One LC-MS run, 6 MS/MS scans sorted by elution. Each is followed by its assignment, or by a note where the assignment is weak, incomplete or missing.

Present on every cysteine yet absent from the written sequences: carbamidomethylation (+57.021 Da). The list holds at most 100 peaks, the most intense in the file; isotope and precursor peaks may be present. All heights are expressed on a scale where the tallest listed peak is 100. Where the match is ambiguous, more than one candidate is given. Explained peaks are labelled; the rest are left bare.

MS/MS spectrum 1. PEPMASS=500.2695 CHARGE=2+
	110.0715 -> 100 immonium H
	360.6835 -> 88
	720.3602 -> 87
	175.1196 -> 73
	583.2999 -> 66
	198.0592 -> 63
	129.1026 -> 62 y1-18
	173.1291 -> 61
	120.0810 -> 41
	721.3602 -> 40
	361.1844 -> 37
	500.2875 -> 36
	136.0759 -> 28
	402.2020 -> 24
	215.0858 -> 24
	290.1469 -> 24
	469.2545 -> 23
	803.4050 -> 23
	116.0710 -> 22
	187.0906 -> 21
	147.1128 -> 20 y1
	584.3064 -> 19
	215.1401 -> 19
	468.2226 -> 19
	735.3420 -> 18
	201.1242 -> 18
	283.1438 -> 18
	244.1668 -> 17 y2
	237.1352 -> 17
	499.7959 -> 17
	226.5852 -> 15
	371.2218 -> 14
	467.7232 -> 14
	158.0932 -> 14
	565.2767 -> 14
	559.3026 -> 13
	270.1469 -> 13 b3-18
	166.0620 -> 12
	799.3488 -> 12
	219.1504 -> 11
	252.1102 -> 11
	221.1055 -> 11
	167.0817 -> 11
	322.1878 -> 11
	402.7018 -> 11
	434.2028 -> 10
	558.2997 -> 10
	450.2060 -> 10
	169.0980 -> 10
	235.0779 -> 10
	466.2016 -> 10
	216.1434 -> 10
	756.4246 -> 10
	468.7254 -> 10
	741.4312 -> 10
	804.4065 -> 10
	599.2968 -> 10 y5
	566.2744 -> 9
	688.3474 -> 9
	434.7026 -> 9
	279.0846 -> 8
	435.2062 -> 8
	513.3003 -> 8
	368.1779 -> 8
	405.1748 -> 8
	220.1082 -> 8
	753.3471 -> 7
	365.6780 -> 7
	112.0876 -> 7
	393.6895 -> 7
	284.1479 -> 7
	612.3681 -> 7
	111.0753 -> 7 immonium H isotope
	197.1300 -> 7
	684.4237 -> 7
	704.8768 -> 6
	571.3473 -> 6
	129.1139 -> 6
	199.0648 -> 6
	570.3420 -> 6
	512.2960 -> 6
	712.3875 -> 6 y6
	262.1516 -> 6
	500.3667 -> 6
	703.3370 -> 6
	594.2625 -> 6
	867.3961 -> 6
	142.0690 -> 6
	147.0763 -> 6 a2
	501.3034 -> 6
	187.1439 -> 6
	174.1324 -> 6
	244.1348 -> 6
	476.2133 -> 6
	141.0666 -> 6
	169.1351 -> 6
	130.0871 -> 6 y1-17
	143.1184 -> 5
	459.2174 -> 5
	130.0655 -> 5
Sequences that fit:
#1 SSLLHSMPK - 90%
Mods: none | Chemical formula: C43H74N12O13S | Mass error: +2.5 ppm | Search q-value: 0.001 | Stretches of unproven order: S1-L3, H5-M7

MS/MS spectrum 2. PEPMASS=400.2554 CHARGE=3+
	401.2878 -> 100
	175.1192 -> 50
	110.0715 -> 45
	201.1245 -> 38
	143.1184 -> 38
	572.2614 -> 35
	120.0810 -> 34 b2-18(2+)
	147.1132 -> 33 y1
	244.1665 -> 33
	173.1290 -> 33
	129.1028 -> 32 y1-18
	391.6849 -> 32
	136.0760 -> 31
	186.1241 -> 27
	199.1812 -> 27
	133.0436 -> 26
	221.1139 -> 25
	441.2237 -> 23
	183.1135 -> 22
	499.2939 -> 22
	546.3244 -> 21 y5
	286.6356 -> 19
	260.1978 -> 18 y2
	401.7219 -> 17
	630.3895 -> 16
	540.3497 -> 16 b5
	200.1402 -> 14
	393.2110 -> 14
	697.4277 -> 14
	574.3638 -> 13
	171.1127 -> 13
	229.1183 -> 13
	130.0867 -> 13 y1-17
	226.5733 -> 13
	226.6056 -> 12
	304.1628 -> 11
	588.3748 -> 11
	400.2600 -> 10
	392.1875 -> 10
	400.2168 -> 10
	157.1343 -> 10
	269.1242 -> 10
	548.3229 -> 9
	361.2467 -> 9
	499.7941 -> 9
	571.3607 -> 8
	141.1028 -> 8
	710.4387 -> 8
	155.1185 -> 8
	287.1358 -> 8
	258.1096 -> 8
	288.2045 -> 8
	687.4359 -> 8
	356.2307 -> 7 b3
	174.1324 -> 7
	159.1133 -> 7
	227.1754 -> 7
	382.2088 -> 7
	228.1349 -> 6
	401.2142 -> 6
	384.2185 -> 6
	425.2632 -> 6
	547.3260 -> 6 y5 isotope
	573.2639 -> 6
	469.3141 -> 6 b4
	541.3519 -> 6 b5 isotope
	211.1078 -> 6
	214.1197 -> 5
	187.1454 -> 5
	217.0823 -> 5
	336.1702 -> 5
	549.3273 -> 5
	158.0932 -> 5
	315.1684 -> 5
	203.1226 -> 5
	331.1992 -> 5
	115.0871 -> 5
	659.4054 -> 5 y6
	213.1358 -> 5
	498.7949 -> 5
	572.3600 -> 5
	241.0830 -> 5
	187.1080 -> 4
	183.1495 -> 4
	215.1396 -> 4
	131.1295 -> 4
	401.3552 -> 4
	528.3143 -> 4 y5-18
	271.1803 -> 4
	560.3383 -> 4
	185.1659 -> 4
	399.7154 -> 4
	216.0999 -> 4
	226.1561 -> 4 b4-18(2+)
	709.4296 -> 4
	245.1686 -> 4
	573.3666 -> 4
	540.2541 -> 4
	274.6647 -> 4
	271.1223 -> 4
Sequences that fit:
#1 KQVLALGTQIK - 90%
Mods: none | Chemical formula: C54H99N15O15 | Mass error: -0.1 ppm | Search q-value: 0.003 | Stretches of unproven order: K1-V3, G7-Q9

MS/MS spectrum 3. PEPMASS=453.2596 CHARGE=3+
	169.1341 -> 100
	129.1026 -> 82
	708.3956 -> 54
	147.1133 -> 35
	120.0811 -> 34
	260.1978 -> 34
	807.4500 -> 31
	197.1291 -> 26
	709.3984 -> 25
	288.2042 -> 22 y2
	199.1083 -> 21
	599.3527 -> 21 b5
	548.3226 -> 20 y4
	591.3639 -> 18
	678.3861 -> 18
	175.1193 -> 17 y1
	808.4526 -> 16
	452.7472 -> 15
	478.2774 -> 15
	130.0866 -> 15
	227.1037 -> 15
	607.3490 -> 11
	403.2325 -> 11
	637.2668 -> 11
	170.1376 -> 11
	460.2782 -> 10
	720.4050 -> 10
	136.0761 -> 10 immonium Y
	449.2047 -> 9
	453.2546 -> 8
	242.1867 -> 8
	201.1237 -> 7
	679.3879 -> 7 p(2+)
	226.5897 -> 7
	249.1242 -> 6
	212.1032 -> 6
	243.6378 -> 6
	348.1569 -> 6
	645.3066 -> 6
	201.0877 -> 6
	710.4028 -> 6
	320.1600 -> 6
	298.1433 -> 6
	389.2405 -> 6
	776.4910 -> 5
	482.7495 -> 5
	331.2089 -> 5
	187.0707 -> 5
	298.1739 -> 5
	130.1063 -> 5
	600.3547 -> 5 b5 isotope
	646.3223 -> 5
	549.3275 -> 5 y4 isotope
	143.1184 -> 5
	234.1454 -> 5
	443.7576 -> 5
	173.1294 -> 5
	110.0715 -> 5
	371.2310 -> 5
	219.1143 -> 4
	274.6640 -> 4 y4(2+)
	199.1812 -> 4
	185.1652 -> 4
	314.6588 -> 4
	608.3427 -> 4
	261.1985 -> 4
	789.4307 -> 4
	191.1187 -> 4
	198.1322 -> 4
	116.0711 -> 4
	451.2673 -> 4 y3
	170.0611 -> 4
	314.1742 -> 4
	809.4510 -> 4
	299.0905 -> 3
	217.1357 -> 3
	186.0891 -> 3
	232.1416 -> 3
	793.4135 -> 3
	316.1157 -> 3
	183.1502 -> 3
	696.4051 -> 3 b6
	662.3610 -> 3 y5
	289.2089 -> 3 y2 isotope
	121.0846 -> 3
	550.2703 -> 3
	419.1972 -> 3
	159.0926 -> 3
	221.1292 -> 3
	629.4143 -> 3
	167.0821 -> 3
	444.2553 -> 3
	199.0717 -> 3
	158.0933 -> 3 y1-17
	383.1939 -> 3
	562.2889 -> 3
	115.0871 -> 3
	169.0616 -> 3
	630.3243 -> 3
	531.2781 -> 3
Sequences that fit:
#1 RLLTDPNPYLR - 90%
Mods: none | Chemical formula: C61H100N18O17 | Mass error: +4.1 ppm | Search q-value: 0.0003 | Stretches of unproven order: R1-D5

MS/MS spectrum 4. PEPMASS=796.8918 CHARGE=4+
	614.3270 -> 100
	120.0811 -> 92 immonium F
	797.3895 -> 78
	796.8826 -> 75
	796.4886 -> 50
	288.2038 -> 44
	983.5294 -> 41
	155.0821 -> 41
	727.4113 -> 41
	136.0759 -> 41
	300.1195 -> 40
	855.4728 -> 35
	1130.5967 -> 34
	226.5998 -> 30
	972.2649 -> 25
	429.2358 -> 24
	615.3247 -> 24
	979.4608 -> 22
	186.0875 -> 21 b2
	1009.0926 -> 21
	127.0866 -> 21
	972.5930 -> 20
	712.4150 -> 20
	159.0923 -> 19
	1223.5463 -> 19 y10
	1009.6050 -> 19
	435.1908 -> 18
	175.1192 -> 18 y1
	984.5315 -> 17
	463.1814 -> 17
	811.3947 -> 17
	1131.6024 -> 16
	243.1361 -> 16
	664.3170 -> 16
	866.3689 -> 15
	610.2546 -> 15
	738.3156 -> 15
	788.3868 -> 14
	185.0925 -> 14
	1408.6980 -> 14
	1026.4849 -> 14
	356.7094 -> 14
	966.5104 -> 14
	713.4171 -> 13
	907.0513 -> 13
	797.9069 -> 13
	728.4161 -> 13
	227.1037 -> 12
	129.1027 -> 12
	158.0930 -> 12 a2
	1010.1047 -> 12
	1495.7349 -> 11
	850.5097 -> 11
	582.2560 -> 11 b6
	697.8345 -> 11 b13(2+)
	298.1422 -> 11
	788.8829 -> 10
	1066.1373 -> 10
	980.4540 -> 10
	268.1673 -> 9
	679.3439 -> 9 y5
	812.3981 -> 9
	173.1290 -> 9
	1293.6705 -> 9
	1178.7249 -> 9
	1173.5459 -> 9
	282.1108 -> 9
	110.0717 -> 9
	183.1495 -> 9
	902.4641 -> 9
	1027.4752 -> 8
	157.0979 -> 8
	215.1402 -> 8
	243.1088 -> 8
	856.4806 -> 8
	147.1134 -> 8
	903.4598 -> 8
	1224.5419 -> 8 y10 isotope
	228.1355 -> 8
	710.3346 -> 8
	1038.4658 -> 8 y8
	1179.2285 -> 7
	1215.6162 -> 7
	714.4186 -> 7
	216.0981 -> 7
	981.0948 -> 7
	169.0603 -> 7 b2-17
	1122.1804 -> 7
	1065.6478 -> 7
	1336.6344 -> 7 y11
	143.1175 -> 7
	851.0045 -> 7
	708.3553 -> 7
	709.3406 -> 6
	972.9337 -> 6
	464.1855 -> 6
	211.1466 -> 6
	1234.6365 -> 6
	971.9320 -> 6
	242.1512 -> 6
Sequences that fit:
#1 NASPDPLRDIAEDIVNQINANNMEDIFR - 90%
Mods: none | Chemical formula: C134H214N40O48S | Mass error: +4.0 ppm | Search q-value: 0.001 | Stretches of unproven order: N1-A2, S3-P6, L7-D13, I14-Q17, N19-A20, N21-M23, E24-F27

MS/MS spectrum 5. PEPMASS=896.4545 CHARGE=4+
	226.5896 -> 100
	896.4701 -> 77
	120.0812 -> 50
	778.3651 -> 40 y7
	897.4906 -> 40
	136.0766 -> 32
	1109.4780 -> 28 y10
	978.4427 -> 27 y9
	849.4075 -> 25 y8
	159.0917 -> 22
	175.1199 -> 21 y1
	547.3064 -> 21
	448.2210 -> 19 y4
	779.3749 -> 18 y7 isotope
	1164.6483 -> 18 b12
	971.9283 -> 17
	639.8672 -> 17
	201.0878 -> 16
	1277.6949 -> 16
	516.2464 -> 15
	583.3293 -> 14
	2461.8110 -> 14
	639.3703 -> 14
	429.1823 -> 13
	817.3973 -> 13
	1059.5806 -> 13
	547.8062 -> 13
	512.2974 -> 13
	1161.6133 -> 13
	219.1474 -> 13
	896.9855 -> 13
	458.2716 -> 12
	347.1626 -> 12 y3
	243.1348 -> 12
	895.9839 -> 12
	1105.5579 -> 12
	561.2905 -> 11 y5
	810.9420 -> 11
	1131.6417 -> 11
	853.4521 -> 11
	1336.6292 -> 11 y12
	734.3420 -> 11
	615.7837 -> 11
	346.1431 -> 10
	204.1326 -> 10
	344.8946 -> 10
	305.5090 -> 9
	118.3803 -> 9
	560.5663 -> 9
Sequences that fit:
#1 GPIQIQSNALAALEAIDIEVAEQVMEAGCITGDR - 60%

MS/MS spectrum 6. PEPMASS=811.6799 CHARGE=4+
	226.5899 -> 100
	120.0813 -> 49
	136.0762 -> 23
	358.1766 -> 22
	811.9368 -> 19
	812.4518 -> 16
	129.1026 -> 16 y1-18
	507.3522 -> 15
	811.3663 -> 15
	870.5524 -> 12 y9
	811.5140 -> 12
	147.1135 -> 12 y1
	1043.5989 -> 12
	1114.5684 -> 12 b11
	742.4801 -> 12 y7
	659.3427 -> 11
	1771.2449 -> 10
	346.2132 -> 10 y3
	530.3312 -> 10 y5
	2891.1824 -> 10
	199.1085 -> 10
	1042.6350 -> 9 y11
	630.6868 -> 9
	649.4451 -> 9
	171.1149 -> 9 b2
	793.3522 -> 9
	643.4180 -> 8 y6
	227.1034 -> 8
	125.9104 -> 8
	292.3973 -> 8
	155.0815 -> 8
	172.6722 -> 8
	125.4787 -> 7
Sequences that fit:
#1 LGSGETLDDILTSMNQVAEGVATAGAVIALAQK - 90%
Mods: none | Chemical formula: C138H235N37O50S | Mass error: +6.2 ppm | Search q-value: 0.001 | Stretches of unproven order: L1-G2, S3-L11, T12-A22, T23-A24, G25-A26, A29-L30, A31-Q32

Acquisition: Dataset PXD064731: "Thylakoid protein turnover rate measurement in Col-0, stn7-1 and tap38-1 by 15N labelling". The sample was sourced from Arabidopsis thaliana. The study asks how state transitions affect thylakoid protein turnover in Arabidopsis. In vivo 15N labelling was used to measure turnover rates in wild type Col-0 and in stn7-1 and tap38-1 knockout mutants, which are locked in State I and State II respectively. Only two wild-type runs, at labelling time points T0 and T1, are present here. The sample: strain: Col-0; genotype: wild type; treatment: 15N metabolic labelling. Digested with trypsin. Instrument: Orbitrap Exploris 240; fragmentation: HCD.